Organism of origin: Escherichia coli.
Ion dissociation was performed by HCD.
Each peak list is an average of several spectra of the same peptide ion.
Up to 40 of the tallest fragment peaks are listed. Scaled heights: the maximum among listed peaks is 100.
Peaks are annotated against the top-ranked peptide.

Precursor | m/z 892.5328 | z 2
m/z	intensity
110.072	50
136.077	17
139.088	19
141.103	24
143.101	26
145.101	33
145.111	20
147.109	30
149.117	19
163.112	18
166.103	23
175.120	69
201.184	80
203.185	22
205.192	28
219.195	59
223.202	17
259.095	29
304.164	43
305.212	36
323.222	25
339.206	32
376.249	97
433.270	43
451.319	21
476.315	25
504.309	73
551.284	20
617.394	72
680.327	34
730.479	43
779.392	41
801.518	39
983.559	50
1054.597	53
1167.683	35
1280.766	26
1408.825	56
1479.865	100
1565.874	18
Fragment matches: y1 +R at 175.120, y2 +E at 304.164, y8 at 983.559, y9 +A at 1054.597, y10 +I at 1167.683, y11 +L at 1280.766, y13 +GA at 1408.825, b1 +[iTRAQ8plex]-A at 376.249, b2 +G at 433.270, b3 +A at 504.309, b4 +L at 617.394, b5 +I at 730.479, b6 +A at 801.518, a3 at 476.315, int. EE at 259.095, int. PIQ at 339.206, intact tag at 305.212
What it could be:
- [iTRAQ8plex]-AGALIAPIQIVEER - firm, 99%
Elemental formula: C73[13C]7H138N21[15N]O23
Calculated monoisotopic mass: 1783.0510 Da
Explained intensity: 52%
Bonds covered: 8 of 13
Taxon: Escherichia coli